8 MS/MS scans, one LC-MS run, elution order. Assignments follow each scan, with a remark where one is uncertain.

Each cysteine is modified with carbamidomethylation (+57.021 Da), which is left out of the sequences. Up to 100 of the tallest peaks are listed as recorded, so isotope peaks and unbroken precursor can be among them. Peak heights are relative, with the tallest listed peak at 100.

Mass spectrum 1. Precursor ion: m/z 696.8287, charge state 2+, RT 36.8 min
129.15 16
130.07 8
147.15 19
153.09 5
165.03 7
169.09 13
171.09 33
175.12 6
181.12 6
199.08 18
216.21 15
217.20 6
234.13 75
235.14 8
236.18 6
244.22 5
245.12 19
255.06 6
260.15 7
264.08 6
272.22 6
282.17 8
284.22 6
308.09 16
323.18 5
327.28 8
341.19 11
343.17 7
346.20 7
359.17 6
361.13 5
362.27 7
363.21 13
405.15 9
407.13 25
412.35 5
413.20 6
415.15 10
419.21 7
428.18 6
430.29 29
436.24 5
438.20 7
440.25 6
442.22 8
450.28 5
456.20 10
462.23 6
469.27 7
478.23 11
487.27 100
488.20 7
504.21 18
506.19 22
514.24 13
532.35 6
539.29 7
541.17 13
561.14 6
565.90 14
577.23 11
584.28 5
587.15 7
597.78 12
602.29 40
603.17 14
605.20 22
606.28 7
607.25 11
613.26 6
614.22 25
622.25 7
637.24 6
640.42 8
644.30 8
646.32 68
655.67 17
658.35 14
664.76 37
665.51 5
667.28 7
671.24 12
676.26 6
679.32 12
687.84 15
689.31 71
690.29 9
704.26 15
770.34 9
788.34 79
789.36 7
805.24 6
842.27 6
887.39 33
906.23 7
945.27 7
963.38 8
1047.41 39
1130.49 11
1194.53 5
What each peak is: 129.15 is y1-H2O; 147.15 is y1; 171.09 is a2; 181.12 is b2-H2O; 199.08 is b2; 234.13 is y2; 346.20 is b3; 413.20 is y4-NH3; 430.29 is y4; 469.27 is y5-H2O; 478.23 is a4; 487.27 is y5; 506.19 is b4; 577.23 is a5; 584.28 is y6-H2O; 587.15 is b5-H2O; 597.78 is y11++; 602.29 is y6; 603.17 is y6 iso1; 605.20 is b5; 606.28 is b5 iso1; 646.32 is y12++; 676.26 is a6; 687.84 is parent-H2O++; 689.31 is y7; 690.29 is y7 iso1; 704.26 is b6; 770.34 is y8-H2O; 788.34 is y8; 789.36 is y8 iso1; 887.39 is y9; 906.23 is b8; 945.27 is b9-H2O; 963.38 is b9; 1047.41 is y10; 1194.53 is y11
Proposed sequence: TPM[Oxidation]CVVSN[Deamidated]GPVSK (confident)
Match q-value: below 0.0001; Precursor neutral mass: 1391.643 Da; Residues whose order the peaks leave open: P10-V11

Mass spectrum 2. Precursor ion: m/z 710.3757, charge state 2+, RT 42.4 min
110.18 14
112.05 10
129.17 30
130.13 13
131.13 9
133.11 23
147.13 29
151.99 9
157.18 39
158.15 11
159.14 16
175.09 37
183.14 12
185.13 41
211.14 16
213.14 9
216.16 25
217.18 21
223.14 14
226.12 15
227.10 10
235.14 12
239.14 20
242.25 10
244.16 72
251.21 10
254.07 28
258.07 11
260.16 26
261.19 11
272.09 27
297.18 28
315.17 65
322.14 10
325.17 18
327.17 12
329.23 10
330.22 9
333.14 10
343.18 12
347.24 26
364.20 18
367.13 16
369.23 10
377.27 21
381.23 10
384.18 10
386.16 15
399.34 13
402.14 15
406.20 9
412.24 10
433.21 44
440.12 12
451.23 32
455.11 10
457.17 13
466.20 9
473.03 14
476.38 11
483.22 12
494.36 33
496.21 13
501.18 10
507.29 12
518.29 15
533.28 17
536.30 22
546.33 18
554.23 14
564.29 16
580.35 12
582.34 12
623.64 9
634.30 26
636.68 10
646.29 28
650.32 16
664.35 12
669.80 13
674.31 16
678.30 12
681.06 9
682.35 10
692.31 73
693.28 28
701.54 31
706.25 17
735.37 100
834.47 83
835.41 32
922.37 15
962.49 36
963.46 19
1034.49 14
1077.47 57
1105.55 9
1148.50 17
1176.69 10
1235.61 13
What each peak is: 157.18 is a2; 175.09 is y1; 185.13 is b2; 244.16 is a3; 254.07 is b3-H2O; 272.09 is b3; 315.17 is a4; 325.17 is b4-H2O; 343.18 is b4; 377.27 is y3; 440.12 is b5-NH3; 457.17 is b5; 476.38 is y4; 533.28 is y5; 634.30 is y6; 701.54 is parent-H2O++; 735.37 is y7; 834.47 is y8; 835.41 is y8 iso1; 963.46 is y9; 1077.47 is y10; 1148.50 is y11; 1235.61 is y12
Proposed sequence: IASANQ[Deamidated]VTTGVTTR (tentative); else IASAN[Deamidated]QVTTGVTTR (doubtful)
Too few site-determining ions to place the modification firmly.
Precursor neutral mass: 1418.737 Da

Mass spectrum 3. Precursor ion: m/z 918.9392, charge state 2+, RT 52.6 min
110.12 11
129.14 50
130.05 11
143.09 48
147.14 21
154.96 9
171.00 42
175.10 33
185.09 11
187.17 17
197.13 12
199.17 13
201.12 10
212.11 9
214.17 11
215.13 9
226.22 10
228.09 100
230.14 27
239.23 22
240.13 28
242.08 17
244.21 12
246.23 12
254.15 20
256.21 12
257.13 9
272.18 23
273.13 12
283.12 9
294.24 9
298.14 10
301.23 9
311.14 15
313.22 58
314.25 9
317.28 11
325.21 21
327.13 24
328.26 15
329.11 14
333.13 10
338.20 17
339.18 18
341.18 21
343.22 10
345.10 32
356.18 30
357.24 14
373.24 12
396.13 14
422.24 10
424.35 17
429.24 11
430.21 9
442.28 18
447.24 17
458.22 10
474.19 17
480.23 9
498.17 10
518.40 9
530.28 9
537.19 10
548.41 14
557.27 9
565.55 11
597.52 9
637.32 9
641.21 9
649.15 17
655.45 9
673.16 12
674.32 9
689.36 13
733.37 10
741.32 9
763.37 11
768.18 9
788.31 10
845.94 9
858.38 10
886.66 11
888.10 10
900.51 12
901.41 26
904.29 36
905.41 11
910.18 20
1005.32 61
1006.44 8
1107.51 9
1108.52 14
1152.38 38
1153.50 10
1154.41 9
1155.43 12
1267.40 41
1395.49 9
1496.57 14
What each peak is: 143.09 is a2; 171.00 is b2; 175.10 is y1; 228.09 is b3; 313.22 is a4; 333.13 is y3; 341.18 is b4; 442.28 is b5; 447.24 is y4; 649.15 is y6; 904.29 is y9; 905.41 is y9 iso1; 1005.32 is y10; 1006.44 is y10 iso1; 1152.38 is y11; 1153.50 is y11 iso1; 1267.40 is y12; 1395.49 is y13; 1496.57 is y14
Proposed sequence: VAGITQDFTD[Dehydrated]GTTTNTGR (tentative); else VAGITQDFTDGT[Dehydrated]TTNTGR (doubtful); else VAGITQDFT[Dehydrated]DGTTTNTGR (doubtful)
Too few site-determining ions to place the modification firmly.
Precursor neutral mass: 1835.864 Da

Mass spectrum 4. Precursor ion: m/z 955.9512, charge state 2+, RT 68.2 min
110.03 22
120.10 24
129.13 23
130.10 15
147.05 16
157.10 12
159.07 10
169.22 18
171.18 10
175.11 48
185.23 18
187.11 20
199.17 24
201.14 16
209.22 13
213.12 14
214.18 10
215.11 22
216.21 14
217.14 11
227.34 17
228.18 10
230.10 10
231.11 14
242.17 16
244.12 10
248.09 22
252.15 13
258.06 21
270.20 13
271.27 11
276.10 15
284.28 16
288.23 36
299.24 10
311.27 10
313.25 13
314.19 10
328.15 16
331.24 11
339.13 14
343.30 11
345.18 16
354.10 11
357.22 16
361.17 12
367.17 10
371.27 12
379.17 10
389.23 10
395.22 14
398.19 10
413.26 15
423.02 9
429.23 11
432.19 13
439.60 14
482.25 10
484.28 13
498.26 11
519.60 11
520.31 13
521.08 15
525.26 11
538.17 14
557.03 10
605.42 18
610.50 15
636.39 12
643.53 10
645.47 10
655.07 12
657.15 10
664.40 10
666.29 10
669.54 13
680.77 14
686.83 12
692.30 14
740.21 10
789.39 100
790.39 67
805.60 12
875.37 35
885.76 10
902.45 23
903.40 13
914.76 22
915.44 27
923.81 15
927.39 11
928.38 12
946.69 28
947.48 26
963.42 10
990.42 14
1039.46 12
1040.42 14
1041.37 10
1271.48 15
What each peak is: 110.03 is Imm-H; 120.10 is Imm-F; 157.10 is y1-H2O; 175.11 is y1; 248.09 is a2; 258.06 is b2-H2O; 270.20 is y2-H2O; 276.10 is b2; 288.23 is y2; 328.15 is y3-NH3; 345.18 is y3; 395.22 is a3; 520.31 is y9++ or b4-H2O; 538.17 is b4; 605.42 is y5; 686.83 is y12++; 692.30 is y6; 789.39 is y7; 902.45 is y8; 903.40 is y8 iso1; 946.69 is parent-H2O++; 1039.46 is y9
Proposed sequence: QFFDEGM[Oxidation]HLPSPYGIR picked at isotope +1 (confident)
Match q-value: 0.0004; Precursor neutral mass: 1909.888 Da (M+1 peak); Residues whose order the peaks leave open: Q1-F2, F3-D4, E5-M7, P12-Y13

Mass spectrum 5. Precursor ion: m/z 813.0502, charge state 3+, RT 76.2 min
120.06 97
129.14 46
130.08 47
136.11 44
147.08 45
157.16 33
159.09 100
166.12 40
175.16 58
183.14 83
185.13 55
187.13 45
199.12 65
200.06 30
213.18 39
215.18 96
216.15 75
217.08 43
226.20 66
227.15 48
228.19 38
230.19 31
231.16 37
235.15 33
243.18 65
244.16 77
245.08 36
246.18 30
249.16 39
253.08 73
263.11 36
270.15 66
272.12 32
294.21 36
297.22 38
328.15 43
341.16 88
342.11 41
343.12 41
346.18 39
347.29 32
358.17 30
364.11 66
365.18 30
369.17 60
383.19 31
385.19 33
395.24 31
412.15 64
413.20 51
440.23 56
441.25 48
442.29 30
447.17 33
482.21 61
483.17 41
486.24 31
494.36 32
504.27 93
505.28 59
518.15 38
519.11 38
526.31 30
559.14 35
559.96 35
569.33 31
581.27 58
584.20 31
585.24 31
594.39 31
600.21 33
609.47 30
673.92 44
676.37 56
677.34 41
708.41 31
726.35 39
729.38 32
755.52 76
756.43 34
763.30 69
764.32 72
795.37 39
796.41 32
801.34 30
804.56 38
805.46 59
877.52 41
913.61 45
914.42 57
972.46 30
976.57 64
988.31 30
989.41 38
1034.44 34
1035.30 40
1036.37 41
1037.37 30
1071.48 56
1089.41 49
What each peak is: none made
Proposed sequence: no confident match
Precursor neutral mass: 2436.129 Da

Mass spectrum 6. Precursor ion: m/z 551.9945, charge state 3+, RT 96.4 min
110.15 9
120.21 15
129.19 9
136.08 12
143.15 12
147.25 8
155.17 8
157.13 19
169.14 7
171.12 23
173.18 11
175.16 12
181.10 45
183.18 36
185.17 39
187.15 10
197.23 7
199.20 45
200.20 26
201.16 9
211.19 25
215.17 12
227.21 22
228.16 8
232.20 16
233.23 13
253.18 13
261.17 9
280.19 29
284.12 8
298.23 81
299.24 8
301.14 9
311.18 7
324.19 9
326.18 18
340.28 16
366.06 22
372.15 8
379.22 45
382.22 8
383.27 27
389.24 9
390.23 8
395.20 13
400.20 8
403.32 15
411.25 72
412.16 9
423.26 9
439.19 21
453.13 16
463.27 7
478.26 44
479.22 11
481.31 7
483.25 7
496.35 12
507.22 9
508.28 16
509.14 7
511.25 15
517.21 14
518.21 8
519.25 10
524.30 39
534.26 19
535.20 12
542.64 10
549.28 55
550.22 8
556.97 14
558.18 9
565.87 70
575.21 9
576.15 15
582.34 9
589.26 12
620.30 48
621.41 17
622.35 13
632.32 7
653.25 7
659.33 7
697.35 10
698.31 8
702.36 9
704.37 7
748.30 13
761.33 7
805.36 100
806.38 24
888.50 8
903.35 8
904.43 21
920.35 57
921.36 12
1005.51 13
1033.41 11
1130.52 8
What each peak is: 157.13 is a2; 175.16 is y1; 185.17 is b2; 232.20 is y2; 280.19 is b3-H2O; 298.23 is b3; 379.22 is y3; 383.27 is a4; 403.32 is y8++; 411.25 is b4; 412.16 is b4 iso1; 478.26 is y4; 479.22 is y4 iso1; 496.35 is a5; 517.21 is y10++; 524.30 is b5; 549.28 is y5; 550.22 is y5 iso1; 565.87 is y11++; 620.30 is y6; 748.30 is y7; 805.36 is y8; 806.38 is y8 iso1; 888.50 is b9-H2O; 903.35 is y9-NH3; 920.35 is y9; 921.36 is y9 iso1; 1033.41 is y10; 1130.52 is y11
Proposed sequence: IALLLPLN[Deamidated]GQAAVFGR (confident)
Precursor neutral mass: 1652.962 Da; Residues whose order the peaks leave open: I1-A2

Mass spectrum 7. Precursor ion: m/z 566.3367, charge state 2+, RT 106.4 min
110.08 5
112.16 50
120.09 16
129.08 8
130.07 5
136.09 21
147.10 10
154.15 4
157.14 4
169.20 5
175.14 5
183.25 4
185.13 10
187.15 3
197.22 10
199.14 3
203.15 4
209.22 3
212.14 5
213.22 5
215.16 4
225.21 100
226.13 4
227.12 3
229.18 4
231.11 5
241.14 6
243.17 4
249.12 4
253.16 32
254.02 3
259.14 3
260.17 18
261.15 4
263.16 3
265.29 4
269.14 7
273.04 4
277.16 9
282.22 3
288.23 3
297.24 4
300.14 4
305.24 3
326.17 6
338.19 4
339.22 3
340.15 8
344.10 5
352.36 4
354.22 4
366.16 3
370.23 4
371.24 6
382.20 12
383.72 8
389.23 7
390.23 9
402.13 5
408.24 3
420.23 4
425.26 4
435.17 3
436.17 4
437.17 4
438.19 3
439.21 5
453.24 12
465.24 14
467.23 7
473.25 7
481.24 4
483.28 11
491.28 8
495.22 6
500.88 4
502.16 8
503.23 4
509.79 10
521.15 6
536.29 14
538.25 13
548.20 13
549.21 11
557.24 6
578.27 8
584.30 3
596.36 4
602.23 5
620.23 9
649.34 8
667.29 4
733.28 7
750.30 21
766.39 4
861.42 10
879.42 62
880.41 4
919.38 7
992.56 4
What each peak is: 112.16 is a1; 120.09 is Imm-F; 129.08 is y1-H2O; 147.10 is y1; 225.21 is a2; 243.17 is y2-NH3; 253.16 is b2; 260.17 is y2; 354.22 is a3; 371.24 is y3-H2O; 382.20 is b3; 389.23 is y3; 465.24 is b4-H2O; 483.28 is b4; 536.29 is y4; 578.27 is b5-H2O; 596.36 is b5; 649.34 is y5; 750.30 is y6; 861.42 is y7-H2O; 879.42 is y7; 880.41 is y7 iso1; 992.56 is y8
Proposed sequence: [Delta:H(2)C(2)]-ILETLFEIK (fairly confident)
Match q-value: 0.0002; Precursor neutral mass: 1130.659 Da; Residues whose order the peaks leave open: none

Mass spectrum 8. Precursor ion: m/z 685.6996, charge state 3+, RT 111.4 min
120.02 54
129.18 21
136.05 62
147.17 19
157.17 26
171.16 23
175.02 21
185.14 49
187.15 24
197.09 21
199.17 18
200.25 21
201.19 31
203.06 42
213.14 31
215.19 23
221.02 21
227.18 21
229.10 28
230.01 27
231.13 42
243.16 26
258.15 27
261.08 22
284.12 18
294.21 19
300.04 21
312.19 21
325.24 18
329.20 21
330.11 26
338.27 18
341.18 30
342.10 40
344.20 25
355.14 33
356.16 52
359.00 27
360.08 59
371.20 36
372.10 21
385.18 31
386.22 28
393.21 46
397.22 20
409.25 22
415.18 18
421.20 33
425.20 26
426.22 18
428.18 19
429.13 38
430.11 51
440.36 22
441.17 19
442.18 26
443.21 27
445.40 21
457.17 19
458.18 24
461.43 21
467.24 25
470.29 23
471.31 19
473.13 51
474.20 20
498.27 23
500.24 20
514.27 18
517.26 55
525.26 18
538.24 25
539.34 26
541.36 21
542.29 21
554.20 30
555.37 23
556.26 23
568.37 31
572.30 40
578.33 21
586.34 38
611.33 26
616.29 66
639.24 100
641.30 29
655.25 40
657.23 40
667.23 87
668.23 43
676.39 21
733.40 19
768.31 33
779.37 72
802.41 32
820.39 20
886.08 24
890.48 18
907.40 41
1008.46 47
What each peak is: 120.02 is Imm-F; 136.05 is Imm-Y; 147.17 is y1; 203.06 is a2; 231.13 is b2; 342.10 is b3-H2O; 360.08 is b3; 385.18 is y3-H2O; 467.24 is b8++; 473.13 is b4; 474.20 is b4 iso1; 500.24 is y4-NH3; 517.26 is y4; 586.34 is b5; 616.29 is y5; 733.40 is b6; 779.37 is y6; 820.39 is b7; 890.48 is b15++ or y7-NH3; 907.40 is y7; 1008.46 is y8
Proposed sequence: TEEILFSLITQYVNQQK picked at isotope +1 (confident)
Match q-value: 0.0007; Precursor neutral mass: 2054.077 Da (M+1 peak); Residues whose order the peaks leave open: T1-E2, N14-Q16

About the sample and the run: This sample is of Salmonella phage SPN3US origin. Experimental condition: material: cells; medium: M9CA medium with glucose. Protease: trypsin. Which instrument? Orbitrap Fusion Lumos. Fragment tolerance: 0.5 m/z.